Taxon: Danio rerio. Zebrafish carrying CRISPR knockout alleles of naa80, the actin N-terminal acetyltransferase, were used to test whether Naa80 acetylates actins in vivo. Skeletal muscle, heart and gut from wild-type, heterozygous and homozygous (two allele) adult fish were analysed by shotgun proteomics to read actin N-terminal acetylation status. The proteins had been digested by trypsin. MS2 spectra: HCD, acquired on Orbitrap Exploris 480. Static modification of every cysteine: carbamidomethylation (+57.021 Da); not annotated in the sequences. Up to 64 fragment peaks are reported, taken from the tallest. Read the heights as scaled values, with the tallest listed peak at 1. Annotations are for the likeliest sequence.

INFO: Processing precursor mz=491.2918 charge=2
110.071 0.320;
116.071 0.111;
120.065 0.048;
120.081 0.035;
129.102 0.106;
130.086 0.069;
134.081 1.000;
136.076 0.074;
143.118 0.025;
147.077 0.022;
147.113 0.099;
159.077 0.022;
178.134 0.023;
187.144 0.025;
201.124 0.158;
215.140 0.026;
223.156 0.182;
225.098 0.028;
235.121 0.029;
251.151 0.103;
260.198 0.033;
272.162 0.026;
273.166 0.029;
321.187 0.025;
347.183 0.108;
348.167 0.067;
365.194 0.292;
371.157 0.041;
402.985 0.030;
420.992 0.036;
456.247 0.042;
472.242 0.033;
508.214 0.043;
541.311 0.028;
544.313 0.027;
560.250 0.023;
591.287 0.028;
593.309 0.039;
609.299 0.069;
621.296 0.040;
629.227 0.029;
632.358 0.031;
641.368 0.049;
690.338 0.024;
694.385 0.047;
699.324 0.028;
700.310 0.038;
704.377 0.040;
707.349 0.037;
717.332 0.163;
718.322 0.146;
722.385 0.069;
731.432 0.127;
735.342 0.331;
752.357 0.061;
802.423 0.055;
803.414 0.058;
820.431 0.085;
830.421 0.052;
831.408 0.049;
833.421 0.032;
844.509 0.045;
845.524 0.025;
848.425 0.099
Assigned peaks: 147.113 is y1, 260.198 is y2, 632.358 is y6, 731.432 is y7, 844.509 is y8, 251.151 is b2, 609.299 is b6, 722.385 is b7, 129.102 is y1-H2O, 130.086 is y1-NH3, 591.287 is b6-H2O, 704.377 is b7-H2O, 223.156 is a2, 694.385 is a7, 110.071 is imm(H)
Likeliest peptide: HIVGDSLIK, low, 50%; HLVGDSLIK, low, 50%